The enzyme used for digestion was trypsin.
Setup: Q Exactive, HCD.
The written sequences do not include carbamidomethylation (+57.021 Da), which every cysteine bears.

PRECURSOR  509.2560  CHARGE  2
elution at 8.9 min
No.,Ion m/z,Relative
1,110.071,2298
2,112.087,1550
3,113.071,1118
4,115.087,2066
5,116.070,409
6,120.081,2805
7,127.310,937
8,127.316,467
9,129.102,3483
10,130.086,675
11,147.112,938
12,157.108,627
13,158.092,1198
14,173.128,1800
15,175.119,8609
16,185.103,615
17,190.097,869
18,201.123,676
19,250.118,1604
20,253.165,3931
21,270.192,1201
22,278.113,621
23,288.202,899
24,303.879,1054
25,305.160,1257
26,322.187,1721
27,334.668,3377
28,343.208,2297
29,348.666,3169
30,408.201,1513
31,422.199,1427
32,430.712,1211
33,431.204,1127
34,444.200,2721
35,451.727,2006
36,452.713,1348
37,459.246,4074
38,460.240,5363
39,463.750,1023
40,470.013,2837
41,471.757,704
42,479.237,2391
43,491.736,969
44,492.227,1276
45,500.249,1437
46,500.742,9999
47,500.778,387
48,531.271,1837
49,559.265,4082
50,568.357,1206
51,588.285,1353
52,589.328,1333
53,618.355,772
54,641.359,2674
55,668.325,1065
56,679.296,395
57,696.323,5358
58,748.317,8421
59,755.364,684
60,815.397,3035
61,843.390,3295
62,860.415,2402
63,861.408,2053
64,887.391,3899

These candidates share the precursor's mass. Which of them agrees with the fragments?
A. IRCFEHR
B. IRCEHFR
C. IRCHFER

Answer: B

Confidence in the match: 0.99
Peak identities: imm H = 110.071, imm R-NH3 = 112.087, imm F = 120.081, y1-H2O = 157.108, y1-NH3 = 158.092, y1 = 175.119, b2-NH3 = 253.165, b2 = 270.192, y2-NH3 = 305.160, y2 = 322.187, b5²⁺ = 348.666, b6²⁺ = 422.199, y6-NH3²⁺ = 444.200, y6²⁺ = 452.713, y3 = 459.246, precursor-H2O²⁺ = 500.249, precursor-NH3²⁺ = 500.742, a4 = 531.271, b4 = 559.265, y4 = 588.285, a5 = 668.325, b5-NH3 = 679.296, b5 = 696.323, y5 = 748.317, a6 = 815.397, b6 = 843.390, y6-NH3 = 887.391